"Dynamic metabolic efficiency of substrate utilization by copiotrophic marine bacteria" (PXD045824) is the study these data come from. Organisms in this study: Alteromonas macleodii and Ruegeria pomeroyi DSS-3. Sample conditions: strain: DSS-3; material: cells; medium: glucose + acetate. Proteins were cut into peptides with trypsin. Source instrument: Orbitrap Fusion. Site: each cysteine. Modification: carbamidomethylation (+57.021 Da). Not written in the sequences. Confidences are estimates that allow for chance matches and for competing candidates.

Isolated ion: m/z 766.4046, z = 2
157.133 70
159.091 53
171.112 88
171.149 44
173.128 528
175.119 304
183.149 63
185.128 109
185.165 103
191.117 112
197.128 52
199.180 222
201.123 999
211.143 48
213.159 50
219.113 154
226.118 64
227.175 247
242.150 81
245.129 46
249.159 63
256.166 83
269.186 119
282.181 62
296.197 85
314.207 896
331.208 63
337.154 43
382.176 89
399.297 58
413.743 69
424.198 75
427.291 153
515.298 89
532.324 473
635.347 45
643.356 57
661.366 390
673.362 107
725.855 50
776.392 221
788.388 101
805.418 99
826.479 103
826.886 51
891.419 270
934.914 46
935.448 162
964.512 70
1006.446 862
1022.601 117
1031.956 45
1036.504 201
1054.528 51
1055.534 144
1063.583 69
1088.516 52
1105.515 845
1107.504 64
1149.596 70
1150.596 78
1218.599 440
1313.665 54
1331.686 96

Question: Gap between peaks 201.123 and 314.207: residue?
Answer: The gap is 113.084, which matches leucine or isoleucine (L/I), residue mass 113.084.

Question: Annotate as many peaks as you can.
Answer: 175.12 y1 | 532.32 y4 | 661.37 y5 | 776.39 y6 | 891.42 y7 | 1006.45 y8 | 1105.52 y9 | 1218.60 y10 | 1331.69 y11 | 201.12 b2 | 314.21 b3 | 427.29 b4 | 515.30 y4-17 | 643.36 y5-18 | 1313.67 y11-18 | 296.20 b3-18 | 173.13 a2 | 399.30 a4 | 185.17 int LV-28 | 199.18 int LL-28 | 213.16 int LV | 227.18 int LL | 245.13 int PF

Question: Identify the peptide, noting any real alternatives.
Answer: SLLLVDDDEPFLR
P(correct): 0.99

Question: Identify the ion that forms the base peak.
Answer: Ion: b2. m/z: 201.123. Corresponds to the first 2 residues (SL), charge 1+.

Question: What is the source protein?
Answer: Photosynthetic apparatus regulatory protein RegA (regA, A0A5C6, Ruegeria pomeroyi), residues 14 to 26.